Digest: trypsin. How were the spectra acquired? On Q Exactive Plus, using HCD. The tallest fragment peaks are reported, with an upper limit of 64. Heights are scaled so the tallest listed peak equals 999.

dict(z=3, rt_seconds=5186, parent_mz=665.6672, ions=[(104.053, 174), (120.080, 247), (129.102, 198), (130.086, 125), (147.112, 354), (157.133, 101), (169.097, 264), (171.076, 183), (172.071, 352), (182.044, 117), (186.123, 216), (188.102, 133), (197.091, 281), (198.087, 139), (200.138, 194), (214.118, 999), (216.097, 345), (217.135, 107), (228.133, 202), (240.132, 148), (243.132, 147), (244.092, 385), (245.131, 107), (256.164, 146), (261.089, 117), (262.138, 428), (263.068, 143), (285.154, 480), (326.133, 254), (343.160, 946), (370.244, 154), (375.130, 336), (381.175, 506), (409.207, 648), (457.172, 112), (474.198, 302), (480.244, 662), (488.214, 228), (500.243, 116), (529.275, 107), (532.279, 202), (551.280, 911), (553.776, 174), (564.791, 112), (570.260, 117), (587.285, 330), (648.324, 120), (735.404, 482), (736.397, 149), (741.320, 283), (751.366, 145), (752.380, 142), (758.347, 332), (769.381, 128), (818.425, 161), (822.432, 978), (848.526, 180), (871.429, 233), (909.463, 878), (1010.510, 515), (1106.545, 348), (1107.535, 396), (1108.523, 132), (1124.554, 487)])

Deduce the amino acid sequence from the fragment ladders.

The neutral mass is 1993.980 Da for the 3+ precursor at m/z 665.6672.

The y ladder begins at 19.018 (water plus a proton) and is read from the C-terminus:
y1 147.112: +128.094 = K
y2 262.138: +115.026 = D
y3 409.207: +147.069 = F
y4 480.244: +71.037 = A
y5 551.280: +71.036 = A
y7 735.404: +184.124 = a gap (could be A + L/I, in either order)
y8 822.432: +87.028 = S
y9 909.463: +87.031 = S
y10 1010.510: +101.047 = T
y11 1124.554: +114.044 = N
From: last y ion; to: whole peptide (MH+); difference: 870.43 = a gap that this step does not resolve

b-ion series, N-terminus onward, starting at 1.007 (a proton):
b2 214.118: +213.111 = a gap (could be G + R, or N + V, in either order)
b3 343.160: +129.042 = E
b4 474.198: +131.038 = M
b5 587.285: +113.087 = L/I
b7 758.347: +171.062 = a gap (could be G + N, in either order)
b8 871.429: +113.082 = L/I

Combined: <213.111>EML<171.062>LNTSS<184.124>AAFDK. These steps give only the mass of each gap. Leu and Ile weigh the same, so both are written L.

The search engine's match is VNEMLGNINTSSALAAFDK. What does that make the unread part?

VN weighs 213.111, for the gap of 213.111.
GN weighs 171.064, for the gap of 171.062.
AL weighs 184.121, for the gap of 184.124.
Total: 1993.978 Da calculated, 1993.980 Da from the precursor.

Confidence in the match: 0.99
Annotation:
  104.053 immonium M
  120.080 immonium F
  129.102 y1-H2O
  130.086 y1-NH3
  147.112 y1
  172.071 GN internal
  186.123 a2
  188.102 NT-CO internal
  197.091 b2-NH3
  198.087 NT-H2O internal
  200.138 NI-CO internal
  214.118 b2
  216.097 NT internal
  217.135 ML-CO internal
  228.133 NI internal
  244.092 NE internal
  245.131 ML internal
  256.164 ALA internal
  261.089 EM internal
  262.138 y2
  285.154 LGN internal
  326.133 b3-NH3
  343.160 b3
  375.130 NEM internal
  409.207 y3
  457.172 b4-NH3
  474.198 b4
  480.244 y4
  488.214 NEML internal
  551.280 y5
  553.776 y11-H2O++
  570.260 b5-NH3
  587.285 b5
  735.404 y7
  741.320 b7-NH3
  758.347 b7
  822.432 y8
  871.429 b8
  909.463 y9
  1010.510 y10
  1106.545 y11-H2O
  1107.535 y11-NH3
  1124.554 y11